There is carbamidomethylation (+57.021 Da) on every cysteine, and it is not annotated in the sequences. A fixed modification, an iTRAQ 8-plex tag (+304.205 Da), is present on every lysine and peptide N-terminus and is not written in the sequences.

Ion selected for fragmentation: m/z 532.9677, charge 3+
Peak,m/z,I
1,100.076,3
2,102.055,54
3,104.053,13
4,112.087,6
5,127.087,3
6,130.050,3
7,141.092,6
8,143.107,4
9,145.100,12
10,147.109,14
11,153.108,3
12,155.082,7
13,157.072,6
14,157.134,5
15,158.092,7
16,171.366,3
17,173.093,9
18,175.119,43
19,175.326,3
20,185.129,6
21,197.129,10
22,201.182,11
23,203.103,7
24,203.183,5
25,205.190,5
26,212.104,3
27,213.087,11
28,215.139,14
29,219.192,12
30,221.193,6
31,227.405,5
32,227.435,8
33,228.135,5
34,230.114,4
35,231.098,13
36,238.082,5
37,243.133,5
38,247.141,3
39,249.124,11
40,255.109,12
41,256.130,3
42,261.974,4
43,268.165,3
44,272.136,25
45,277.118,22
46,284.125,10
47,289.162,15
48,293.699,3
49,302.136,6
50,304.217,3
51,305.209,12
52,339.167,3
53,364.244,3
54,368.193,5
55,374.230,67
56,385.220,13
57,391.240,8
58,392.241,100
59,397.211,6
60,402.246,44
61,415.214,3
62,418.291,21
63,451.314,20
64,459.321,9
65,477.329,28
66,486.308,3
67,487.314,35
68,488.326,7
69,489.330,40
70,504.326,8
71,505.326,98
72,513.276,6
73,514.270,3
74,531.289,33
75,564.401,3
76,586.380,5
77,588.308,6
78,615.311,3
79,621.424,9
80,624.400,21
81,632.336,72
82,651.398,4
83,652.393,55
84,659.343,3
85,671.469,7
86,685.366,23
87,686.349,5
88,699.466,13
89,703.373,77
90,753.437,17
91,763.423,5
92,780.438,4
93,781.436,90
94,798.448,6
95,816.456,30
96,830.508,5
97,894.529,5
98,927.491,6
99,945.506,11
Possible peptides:
- SIFEIATELNR (confidence 0.99)
PTMs: only the fixed ones; Elemental formula: C64[13C]7H117N18[15N]O22; Calculated mass: 1595.8826 Da; From protein: Dihydrolipoamide acetyltransferase component of pyruvate dehydrogenase complex (A0A8C2S1Y8); Location: 381-391; Protein's organism: Capra hircus; Residues whose order the peaks leave open: none
Assigned peaks:
- Imm-E, 102.055
- Imm-R-NH3, 112.087
- internal AT-H2O, 155.082
- internal IA-CO, 157.134
- y1-NH3, 158.092
- internal AT, 173.093
- y1, 175.119
- internal IA, 185.129
- internal TE-CO, 203.103
- internal TE-H2O, 213.087
- internal EI-CO, 215.139
- internal LN, 228.135
- internal TE, 231.098
- internal EI, 243.133
- internal FE-CO, 249.124
- y2-NH3, 272.136
- internal FE, 277.118
- internal ATE-H2O, 284.125
- y2, 289.162
- internal ATE, 302.136
- a1, 364.244
- y3-NH3, 385.220
- b1, 392.241
- y3, 402.246
- a2, 477.329
- b2-H2O, 487.314
- b2, 505.326
- y4-H2O, 513.276
- y4-NH3, 514.270
- y4, 531.289
- y5-NH3, 615.311
- a3, 624.400
- y5, 632.336
- b3, 652.393
- y6-H2O, 685.366
- y6-NH3, 686.349
- y6, 703.373
- b4-H2O, 763.423
- b4, 781.436
- y7-H2O, 798.448
- y7, 816.456
- b5, 894.529
- y8-H2O, 927.491
- y8, 945.506

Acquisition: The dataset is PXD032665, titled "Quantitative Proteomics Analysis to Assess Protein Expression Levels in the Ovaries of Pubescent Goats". Taxon: Capra hircus. The study compares ovarian protein abundance between prepubertal and pubertal goats of an indigenous breed to find proteins linked to puberty onset. Left ovaries from three prepubertal and three pubertal goats were labelled with iTRAQ, pooled and analysed together by LC-MS/MS. Sample conditions: strain: Anhui white goat; material: ovary; itraq mix: prepubertal and pubertal ovaries. The peptides come from proteins digested with trypsin. Acquisition instrument: Q Exactive HF.